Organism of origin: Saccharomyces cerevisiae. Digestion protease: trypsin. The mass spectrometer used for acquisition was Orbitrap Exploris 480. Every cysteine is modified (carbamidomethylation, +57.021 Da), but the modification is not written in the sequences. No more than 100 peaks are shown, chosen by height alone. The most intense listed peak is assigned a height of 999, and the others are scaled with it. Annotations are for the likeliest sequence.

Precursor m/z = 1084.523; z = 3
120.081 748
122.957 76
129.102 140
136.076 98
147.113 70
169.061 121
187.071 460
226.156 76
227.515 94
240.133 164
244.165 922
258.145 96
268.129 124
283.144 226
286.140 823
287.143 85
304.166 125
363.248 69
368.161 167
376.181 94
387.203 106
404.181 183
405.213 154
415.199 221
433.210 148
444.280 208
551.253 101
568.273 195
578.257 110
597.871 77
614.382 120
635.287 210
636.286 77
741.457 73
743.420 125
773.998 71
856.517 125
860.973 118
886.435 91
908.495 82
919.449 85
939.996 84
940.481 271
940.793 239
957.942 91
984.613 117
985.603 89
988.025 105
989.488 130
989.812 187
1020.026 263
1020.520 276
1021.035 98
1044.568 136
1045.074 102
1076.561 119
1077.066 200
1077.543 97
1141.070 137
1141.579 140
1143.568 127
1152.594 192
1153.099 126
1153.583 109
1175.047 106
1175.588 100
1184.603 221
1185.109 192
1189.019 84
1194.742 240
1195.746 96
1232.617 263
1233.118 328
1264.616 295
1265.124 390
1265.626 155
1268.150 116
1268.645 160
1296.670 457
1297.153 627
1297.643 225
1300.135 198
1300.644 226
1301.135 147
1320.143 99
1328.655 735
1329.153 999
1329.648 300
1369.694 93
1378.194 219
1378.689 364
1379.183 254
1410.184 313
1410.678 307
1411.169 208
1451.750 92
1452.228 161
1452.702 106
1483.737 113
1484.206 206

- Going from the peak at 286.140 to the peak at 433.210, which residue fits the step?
  The gap is 147.070, which matches phenylalanine (F), residue mass 147.068.

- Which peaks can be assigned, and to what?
  147.113 -> y1+ +K, 244.165 -> y2+ +P, 444.280 -> y4+ +SL, 614.382 -> y6+ +AV, 743.420 -> y7+ +E, 856.517 -> y8+ +I, 984.613 -> y9+ +K, 1194.742 -> y11+ +PI, 597.871 -> y11++, 860.973 -> y16++, 939.996 -> y18++ +GT, 1020.026 -> y19++ +C, 1076.561 -> y20++ +L, 1141.070 -> y21++ +E, 1184.603 -> y22++ +S, 1264.616 -> y23++ +C, 1300.135 -> y24++ +A, 1328.655 -> y25++ +G, 1410.184 -> y26++ +Y, 1483.737 -> y27++ +F, 187.071 -> b2+ +EG, 286.140 -> b3+ +V, 433.210 -> b4+ +F, 129.102 -> y1-H2O+, 226.156 -> y2-H2O+, 988.025 -> y19-CH4SO++, 1044.568 -> y20-CH4SO++, 1175.588 -> y22-H2O++, 1232.617 -> y23-CH4SO++, 1320.143 -> y25-NH3++, 169.061 -> b2-H2O+, 268.129 -> b3-H2O+, 415.199 -> b4-H2O+, 578.257 -> b5-H2O+, 635.287 -> b6-H2O+, 258.145 -> a3+, 405.213 -> a4+, 304.166 -> int GVF, 368.161 -> int FYG, 120.081 -> immonium F, 136.076 -> immonium Y, 287.143 -> b3+ isotope, 636.286 -> b6-H2O+ isotope, 1020.520 -> y19++ isotope, 1045.074 -> y20-CH4SO++ isotope, 1077.066 -> y20++ isotope, 1141.579 -> y21++ isotope, 1185.109 -> y22++ isotope, 1195.746 -> y11+ isotope, 1233.118 -> y23-CH4SO++ isotope, 1265.124 -> y23++ isotope, 1265.626 -> y23++ 2nd isotope, 1300.644 -> y24++ isotope, 1301.135 -> y24++ 2nd isotope, 1329.153 -> y25++ isotope, 1329.648 -> y25++ 2nd isotope, 1410.678 -> y26++ isotope, 1411.169 -> y26++ 2nd isotope

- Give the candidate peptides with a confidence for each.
  EGVFYGACSELCGTGHANM[Oxidation]PIKIEAVSLPK (confidence 99%)

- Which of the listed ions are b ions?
  b2, b3 and b4.